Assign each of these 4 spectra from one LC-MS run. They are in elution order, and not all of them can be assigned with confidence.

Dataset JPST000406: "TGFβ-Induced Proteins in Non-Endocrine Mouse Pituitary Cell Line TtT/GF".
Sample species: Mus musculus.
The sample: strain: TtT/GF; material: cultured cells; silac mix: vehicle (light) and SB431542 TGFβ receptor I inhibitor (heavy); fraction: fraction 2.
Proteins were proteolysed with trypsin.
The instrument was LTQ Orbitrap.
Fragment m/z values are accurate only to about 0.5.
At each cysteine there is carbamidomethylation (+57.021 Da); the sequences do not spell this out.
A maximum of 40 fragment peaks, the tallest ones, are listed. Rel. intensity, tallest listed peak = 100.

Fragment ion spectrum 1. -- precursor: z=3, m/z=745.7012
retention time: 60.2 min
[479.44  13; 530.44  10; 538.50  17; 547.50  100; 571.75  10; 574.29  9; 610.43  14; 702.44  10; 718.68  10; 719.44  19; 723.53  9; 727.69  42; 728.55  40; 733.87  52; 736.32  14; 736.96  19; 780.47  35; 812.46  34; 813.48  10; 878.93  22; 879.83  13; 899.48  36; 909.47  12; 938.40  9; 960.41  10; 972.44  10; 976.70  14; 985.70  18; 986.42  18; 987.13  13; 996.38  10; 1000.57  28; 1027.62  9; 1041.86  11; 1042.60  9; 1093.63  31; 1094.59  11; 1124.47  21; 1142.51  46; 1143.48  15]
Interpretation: EK[Label:13C(6)]PSYDTEADPSEGLMNVLK[Label:13C(6)] (99%)
Interpreted peaks: 479.44 is y4 | 610.43 is y5 | 723.53 is y6 | 780.47 is y7 | 909.47 is y8 | 1093.63 is y10 | 547.50 is y10++ | 986.42 is y18++ | 1027.62 is b9 | 1142.51 is b10 | 571.75 is b10++ | 878.93 is b16++ | 985.70 is b18++ | 1041.86 is b19++ | 538.50 is y10-H2O++ | 1124.47 is b10-H2O | 719.44 is b13-H2O++ | 938.40 is b8-H2O or y17++ | 1094.59 is y10 M+1 | 1143.48 is b10 M+1

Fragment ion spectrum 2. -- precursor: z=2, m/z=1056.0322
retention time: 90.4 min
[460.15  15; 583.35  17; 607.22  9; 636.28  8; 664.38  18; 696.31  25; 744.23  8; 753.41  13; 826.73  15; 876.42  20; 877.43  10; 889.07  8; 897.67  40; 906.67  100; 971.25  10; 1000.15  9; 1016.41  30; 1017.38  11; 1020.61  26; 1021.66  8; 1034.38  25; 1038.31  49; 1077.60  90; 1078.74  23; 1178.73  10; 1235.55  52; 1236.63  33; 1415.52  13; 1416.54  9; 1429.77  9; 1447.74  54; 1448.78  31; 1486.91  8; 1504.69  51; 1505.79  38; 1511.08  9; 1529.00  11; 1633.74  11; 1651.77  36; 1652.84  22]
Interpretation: IWCFGPDGTGPNILTDITK[Label:13C(6)] (99%)
Interpreted peaks: 583.35 is y5 | 696.31 is y6 | 1020.61 is y9 | 1077.60 is y10 | 1178.73 is y11 | 1235.55 is y12 | 1447.74 is y14 | 1504.69 is y15 | 1651.77 is y16 | 826.73 is y16++ | 906.67 is y17++ | 460.15 is b3 | 607.22 is b4 | 664.38 is b5 | 876.42 is b7 | 1034.38 is b9 | 1415.52 is b13 | 1429.77 is y14-H2O | 1633.74 is y16-H2O | 1016.41 is b9-H2O | 636.28 is a5 | 877.43 is b7 M+1 | 1017.38 is b9-H2O M+1 | 1021.66 is y9 M+1 | 1078.74 is y10 M+1 | 1236.63 is y12 M+1 | 1416.54 is b13 M+1 | 1448.78 is y14 M+1 | 1505.79 is y15 M+1 | 1652.84 is y16 M+1

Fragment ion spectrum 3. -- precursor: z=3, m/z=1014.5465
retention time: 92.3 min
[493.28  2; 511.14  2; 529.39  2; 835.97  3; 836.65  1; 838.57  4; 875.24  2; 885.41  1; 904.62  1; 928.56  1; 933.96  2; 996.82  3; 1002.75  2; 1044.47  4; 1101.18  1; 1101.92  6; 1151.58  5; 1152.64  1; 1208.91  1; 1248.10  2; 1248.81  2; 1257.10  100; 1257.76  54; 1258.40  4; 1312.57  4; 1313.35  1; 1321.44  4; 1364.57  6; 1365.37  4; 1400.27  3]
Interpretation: ELASQPDVDGFLVGGASLK[Label:13C(6)]PEFVDIINAK[Label:13C(6)] (90%)
Interpreted peaks: 1151.58 is y10 | 835.97 is y16++ | 1044.47 is y20++ | 1101.92 is y21++ | 1257.10 is y24++ | 838.57 is y24+++ | 1321.44 is y25++ | 1364.57 is y26++ | 1400.27 is y27++ | 529.39 is b5 | 511.14 is b5-H2O | 1152.64 is y10 M+1

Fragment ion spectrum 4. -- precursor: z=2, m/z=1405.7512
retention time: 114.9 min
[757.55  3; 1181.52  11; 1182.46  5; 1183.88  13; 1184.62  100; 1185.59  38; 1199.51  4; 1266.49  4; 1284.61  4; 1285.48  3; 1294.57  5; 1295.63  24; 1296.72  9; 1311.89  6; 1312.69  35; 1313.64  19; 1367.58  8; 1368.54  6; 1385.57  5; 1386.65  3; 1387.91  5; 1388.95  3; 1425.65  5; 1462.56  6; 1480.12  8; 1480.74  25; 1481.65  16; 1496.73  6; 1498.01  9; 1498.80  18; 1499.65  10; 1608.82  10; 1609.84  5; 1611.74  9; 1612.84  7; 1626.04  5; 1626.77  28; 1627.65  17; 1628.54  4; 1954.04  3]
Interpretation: TISSSLAVVDLIDAIQPGCINYDLVK[Label:13C(6)] (60%) or anything else (40%)
Interpreted peaks: 757.55 is y6 | 1184.62 is y10 | 1312.69 is y11 | 1425.65 is y12 | 1496.73 is y13 | 1611.74 is y14 | 1199.51 is b12 | 1385.57 is b14 | 1498.80 is b15 | 1626.77 is b16 | 1294.57 is y11-H2O | 1295.63 is y11-NH3 | 1181.52 is b12-H2O | 1367.58 is b14-H2O | 1480.74 is b15-H2O | 1608.82 is b16-H2O | 1182.46 is b12-H2O M+1 | 1185.59 is y10 M+1 | 1296.72 is y11-NH3 M+1 | 1313.64 is y11 M+1 | 1368.54 is b14-H2O M+1 | 1386.65 is b14 M+1 | 1481.65 is b15-H2O M+1 | 1499.65 is b15 M+1 | 1612.84 is y14 M+1 | 1627.65 is b16 M+1